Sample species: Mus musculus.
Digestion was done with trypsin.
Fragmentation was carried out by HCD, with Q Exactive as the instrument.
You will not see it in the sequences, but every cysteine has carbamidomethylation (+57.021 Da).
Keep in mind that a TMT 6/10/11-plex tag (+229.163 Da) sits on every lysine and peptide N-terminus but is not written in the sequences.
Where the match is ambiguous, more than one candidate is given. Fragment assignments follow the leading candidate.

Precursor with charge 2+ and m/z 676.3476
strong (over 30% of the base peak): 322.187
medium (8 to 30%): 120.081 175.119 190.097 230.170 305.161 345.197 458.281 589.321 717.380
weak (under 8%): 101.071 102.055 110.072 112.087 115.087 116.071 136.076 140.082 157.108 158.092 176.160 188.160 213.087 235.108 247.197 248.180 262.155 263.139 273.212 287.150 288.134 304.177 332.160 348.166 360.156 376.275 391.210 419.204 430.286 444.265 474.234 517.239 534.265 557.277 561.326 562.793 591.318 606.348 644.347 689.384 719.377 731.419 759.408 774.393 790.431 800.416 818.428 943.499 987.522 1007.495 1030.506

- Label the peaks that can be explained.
  y_1 +R 175.119; y_2 +F 322.187; y_4 +PN(deam) 534.265; y_8 1007.495; b_1 +D 345.197; b_2 +L 458.281; b_3 +M 589.321; b_4 +Q 717.380; b_5 +T 818.428; b_7 +PN(deam) 1030.506; y_1-H2O 157.108; y_1-NH3 158.092; y_2-H2O 304.177; y_2-NH3 305.161; y_3-H2O 419.204; y_4-NH3 517.239; b_5-H2O 800.416; a_2 430.286; a_3 561.326; a_4 689.384; a_5 790.431; internal-PN(deam) 213.087; internal-PN(deam)F 360.156; internal-LMQT 474.234; Imm-Q 101.071; Imm-R-NH3 112.087; Imm-F 120.081; cleaved tag 230.170

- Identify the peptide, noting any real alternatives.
  * DLMQTPN(deam)FR (firm)

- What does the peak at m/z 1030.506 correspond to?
  That peak, m/z 1030.506, is b_7: the first 7 residues (DLMQTPN), charge 1+.

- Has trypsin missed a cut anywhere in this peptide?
  Count: 0.

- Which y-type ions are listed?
  y1, y2, y4 and y8.